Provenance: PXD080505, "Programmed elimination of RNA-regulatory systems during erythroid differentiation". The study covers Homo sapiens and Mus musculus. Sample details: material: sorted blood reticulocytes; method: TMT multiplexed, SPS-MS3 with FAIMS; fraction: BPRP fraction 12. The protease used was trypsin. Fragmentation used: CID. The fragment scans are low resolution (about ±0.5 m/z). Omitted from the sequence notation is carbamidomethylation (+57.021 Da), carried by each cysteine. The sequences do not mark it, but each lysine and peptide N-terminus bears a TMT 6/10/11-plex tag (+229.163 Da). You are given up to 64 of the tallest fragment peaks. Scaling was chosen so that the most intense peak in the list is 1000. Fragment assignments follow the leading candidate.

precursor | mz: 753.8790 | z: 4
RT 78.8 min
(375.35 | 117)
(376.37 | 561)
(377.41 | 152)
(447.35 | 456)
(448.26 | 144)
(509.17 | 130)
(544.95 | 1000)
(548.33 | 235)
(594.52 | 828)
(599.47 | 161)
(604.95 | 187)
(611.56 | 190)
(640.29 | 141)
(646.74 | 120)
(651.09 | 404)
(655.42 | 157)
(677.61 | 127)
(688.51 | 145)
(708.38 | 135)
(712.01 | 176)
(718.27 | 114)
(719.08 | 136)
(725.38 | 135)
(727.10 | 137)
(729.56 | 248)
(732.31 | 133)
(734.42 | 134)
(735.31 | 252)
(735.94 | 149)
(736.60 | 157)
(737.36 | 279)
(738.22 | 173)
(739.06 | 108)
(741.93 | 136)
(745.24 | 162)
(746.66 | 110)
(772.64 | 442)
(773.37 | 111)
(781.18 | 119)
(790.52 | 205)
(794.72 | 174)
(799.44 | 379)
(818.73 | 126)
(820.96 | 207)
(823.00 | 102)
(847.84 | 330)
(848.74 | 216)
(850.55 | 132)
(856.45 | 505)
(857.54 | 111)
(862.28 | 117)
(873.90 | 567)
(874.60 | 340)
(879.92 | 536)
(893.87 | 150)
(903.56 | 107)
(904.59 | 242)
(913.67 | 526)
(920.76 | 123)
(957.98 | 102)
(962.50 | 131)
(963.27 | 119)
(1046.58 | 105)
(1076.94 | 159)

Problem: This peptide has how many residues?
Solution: It contains 25 residues.

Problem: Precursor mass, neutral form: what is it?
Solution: M = (m/z − 1.00728) × 4 = 3011.487 Da.

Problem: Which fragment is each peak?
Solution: y1 376.37, y2 447.35, y3 548.33, y5 734.42, y13(2+) 799.44, y15(2+) 913.67, b7 903.56, b12(2+) 708.38, b14(2+) 772.64, y1 M+1 377.41, y2 M+1 448.26

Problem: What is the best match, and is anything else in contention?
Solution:
- AETSDVANAVLDGADCIM(ox)LSGETAK: 0.99

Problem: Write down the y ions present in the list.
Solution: y1, y2, y3, y5, y13 and y15.